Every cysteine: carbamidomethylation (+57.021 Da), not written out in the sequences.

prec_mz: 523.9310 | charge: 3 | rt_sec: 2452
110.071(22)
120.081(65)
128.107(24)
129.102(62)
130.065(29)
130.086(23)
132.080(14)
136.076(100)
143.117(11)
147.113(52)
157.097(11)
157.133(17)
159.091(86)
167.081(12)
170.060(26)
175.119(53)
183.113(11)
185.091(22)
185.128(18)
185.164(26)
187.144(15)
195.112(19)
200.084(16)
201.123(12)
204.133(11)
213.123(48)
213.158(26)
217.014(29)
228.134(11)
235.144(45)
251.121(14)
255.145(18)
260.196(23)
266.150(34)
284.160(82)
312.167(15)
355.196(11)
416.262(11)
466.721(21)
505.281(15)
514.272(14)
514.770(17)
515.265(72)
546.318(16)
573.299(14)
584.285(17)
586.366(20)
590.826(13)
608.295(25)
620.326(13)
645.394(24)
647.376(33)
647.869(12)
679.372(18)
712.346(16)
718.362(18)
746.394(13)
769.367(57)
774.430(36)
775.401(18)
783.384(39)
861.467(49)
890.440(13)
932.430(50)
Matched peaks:
ion	m/z
immonium H	110.071
a1	128.107
immonium Y	136.076
y1	175.119
a2	185.128
b2-H2O	195.112
b2	213.123
b3-H2O	266.150
b3	284.160
b4	355.196
y10++	466.721
y6	584.285
y13++	608.295
y8	712.346
y9	769.367
y10	932.430
Possible sequences:
#1 [Acetyl]-LGAAPSVYGGAGGHGTR (80%)

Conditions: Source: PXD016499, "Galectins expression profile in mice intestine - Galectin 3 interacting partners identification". Taxonomy: Mus musculus. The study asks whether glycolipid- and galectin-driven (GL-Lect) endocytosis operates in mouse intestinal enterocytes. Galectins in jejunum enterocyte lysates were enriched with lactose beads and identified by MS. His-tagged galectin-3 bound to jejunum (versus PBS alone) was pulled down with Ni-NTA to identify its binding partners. Sample details: strain: C57BL/6; material: jejunum enterocytes. The proteins underwent trypsin digestion. These are HCD spectra.